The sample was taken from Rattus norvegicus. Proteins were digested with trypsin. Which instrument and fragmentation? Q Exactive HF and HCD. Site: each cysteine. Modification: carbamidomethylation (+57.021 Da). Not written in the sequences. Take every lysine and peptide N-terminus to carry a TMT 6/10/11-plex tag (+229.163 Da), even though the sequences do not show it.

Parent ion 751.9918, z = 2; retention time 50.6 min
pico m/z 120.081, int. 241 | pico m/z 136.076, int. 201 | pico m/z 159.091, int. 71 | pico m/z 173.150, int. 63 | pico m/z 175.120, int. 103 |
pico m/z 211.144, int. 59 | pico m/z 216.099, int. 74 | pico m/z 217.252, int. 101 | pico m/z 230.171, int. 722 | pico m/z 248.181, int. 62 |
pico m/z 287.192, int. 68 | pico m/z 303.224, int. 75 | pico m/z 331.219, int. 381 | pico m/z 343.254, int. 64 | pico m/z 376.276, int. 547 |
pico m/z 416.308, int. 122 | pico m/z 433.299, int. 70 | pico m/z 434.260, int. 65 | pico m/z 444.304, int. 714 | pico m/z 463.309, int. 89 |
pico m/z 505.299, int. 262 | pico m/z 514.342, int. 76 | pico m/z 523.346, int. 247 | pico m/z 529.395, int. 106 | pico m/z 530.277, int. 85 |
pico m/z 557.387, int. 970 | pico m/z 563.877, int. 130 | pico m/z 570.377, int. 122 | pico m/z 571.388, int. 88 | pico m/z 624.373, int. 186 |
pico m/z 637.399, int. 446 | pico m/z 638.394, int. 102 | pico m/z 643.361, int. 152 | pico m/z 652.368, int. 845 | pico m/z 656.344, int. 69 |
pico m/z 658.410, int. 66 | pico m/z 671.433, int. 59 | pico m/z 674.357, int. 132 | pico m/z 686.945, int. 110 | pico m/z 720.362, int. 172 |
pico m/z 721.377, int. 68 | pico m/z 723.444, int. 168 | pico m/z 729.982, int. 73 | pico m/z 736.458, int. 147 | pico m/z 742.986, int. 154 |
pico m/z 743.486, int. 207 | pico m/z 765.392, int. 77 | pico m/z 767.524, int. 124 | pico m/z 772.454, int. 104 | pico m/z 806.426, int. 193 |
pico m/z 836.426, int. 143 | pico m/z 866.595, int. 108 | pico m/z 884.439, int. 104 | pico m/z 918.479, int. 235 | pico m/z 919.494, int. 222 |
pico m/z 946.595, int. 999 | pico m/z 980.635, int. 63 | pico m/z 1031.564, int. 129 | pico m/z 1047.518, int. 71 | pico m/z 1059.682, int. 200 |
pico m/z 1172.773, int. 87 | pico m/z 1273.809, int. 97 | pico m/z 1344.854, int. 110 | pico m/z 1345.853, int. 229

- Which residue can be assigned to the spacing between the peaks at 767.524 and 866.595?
  gap=99.071; residue=valine (V); residue mass=99.068

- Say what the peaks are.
  120.081	F immonium
211.144	int LP
230.171	tag ion
303.224	a1
331.219	b1
376.276	y1
416.308	a2
444.304	b2
523.346	y2
529.395	a3
557.387	b3
736.458	y4
742.986	parent-H2O(2+)
743.486	parent-H2O(2+) M+1
767.524	b5
866.595	b6
946.595	y6
980.635	b7
1059.682	y7
1172.773	y8

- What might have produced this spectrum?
  1. TILPLVNFK - very strong, 99%

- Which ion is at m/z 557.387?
  Ion: b3. m/z: 557.387. Corresponds to the first 3 residues (TIL), charge 1+.

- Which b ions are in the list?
  b1, b2, b3, b5, b6 and b7.

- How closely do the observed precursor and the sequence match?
  Compared with the calculated m/z (751.9892), the error amounts to +3.5 ppm.

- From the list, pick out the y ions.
  y1, y2, y4, y6, y7 and y8.